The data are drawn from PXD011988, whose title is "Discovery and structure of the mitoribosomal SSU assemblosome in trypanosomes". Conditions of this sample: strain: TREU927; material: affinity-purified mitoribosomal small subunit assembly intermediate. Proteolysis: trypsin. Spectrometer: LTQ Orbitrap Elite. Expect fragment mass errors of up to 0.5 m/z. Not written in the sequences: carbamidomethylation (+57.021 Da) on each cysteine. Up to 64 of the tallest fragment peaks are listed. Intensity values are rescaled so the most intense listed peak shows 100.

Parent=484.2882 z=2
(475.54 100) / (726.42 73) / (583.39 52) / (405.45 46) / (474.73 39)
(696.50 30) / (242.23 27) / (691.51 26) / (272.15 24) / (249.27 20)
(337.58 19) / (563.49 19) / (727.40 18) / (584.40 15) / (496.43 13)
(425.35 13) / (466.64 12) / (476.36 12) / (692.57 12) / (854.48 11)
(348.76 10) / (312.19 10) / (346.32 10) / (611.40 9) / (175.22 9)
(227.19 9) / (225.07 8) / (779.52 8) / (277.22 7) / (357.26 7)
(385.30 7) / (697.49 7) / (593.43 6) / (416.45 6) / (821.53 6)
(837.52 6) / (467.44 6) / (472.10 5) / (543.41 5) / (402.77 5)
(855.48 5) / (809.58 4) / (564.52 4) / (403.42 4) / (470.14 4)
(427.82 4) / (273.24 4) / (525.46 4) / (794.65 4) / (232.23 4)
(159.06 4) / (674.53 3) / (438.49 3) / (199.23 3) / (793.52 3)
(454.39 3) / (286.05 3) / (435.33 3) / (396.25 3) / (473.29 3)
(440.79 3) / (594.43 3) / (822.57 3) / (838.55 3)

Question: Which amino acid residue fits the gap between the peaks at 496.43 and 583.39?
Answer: The step is 86.96; serine (S) has residue mass 87.03 and matches it.

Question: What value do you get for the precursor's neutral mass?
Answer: The m/z less the proton mass (1.00728), all multiplied by 2, is 966.562 Da.

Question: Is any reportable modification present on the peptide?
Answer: None to report.

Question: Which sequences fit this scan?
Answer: SALLSALHR
Confidence: 99%

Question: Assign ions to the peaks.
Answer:
m/z 175.22: y1
m/z 312.19: y2
m/z 425.35: y3
m/z 496.43: y4
m/z 583.39: y5
m/z 696.50: y6
m/z 348.76: y6^2+
m/z 809.58: y7
m/z 405.45: y7^2+
m/z 159.06: b2
m/z 272.15: b3
m/z 385.30: b4
m/z 543.41: b6
m/z 793.52: b8
m/z 454.39: b5-H2O
m/z 525.46: b6-H2O
m/z 475.54: precursor-H2O^2+
m/z 584.40: y5 13C
m/z 697.49: y6 13C

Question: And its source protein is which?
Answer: Uncharacterized protein (Tb10.70.3940, Q38BP8), residues 557 to 565.